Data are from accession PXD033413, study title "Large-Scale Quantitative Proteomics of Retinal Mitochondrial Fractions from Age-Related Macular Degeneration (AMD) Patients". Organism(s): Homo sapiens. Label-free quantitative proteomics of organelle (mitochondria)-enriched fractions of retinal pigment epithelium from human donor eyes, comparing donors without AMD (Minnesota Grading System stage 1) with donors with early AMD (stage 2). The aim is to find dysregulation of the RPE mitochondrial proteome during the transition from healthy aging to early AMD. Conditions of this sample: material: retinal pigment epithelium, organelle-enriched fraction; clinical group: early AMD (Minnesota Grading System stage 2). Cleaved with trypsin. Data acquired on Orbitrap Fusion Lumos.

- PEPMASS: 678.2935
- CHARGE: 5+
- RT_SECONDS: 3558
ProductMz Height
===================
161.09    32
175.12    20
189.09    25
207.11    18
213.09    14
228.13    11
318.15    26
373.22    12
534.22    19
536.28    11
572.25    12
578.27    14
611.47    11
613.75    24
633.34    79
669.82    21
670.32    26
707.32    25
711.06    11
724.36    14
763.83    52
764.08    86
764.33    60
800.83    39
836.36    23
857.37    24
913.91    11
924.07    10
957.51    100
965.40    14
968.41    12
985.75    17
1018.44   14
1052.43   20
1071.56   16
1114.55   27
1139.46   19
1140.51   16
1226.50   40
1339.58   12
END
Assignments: 175.12 -> y1 +R, 578.27 -> y4 +C(+57.02)KD, 707.32 -> y5 +E, 836.36 -> y6 +E, 965.40 -> y7 +E, 1052.43 -> y8 +S, 1139.46 -> y9 +S, 1226.50 -> y10 +S, 613.75 -> y10²⁺, 1339.58 -> y11 +L, 985.75 -> y25³⁺, 189.09 -> b2 +TS, 968.41 -> b17²⁺, 318.15 -> b3-H2O, 161.09 -> a2
Suggested sequence: TSFPDADAFHHQVHDDDLLSSSEEEC(+57.02)KDR
Assignment confidence: fairly confident, 90%
Precursor mass error: -2.1 ppm
Intensity explained: 31%
Backbone bonds with an ion: 12 of 28
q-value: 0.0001
Protein match: Emerin (EMD, P50402)
Protein positions: 122-150
Species: Homo sapiens
Precursor neutral mass: 3386.431 Da
Termini: one end was not made by the enzyme
Order not fixed by the main ion series: T1-S2, F3-P4, D5-D17, C26-D28